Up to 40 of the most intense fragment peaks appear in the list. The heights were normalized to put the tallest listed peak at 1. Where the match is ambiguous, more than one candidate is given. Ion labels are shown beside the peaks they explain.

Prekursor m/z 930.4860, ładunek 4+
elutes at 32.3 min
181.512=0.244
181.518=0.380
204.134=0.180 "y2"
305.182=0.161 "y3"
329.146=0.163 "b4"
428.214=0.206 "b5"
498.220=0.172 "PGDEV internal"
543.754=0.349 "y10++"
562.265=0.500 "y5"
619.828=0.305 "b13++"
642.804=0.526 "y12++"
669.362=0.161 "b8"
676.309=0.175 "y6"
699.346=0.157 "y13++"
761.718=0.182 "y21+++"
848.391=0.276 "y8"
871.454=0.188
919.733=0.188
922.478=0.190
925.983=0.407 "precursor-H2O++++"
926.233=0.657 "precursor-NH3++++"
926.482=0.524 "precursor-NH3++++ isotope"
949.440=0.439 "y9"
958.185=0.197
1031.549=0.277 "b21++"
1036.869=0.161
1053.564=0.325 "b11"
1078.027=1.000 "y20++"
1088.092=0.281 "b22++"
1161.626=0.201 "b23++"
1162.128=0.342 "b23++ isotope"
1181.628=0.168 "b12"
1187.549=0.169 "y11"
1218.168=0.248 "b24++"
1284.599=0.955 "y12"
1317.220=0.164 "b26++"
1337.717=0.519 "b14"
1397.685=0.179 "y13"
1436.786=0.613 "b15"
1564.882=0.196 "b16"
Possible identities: {"GVGDVLAGRVEQGVVKPGDEVIFLPTHTTANPC[Carbamidomethyl]TGK": "confident, 99%"}
Modified residues: carbamidomethylation on C33
Calculated mass: 3717.9148 Da
Mass error: +0.0 ppm
Share of listed intensity explained: 88%
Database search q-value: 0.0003
Neutral mass: 3717.915 Da
Order not fixed by the main ion series: G1-D4, L6-G8, R9-E11, P17-V21, T29-A30, P32-C33, G35-K36

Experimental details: The sample was obtained from Chlamydomonas reinhardtii. The sample: strain: CC-4422 (dhc1b-3, mt+); genotype: dhc1b-3 temperature-sensitive dynein-2 heavy chain mutant; material: cilia; treatment: 34 °C for 10 hours, in situ DSSO cross-linking; medium: Tris-acetate-phosphate (TAP); extract: DSSO cross-linked peptides, size exclusion chromatography fraction; fraction: SEC B2. The protease used was trypsin. Acquisition instrument: Orbitrap Eclipse.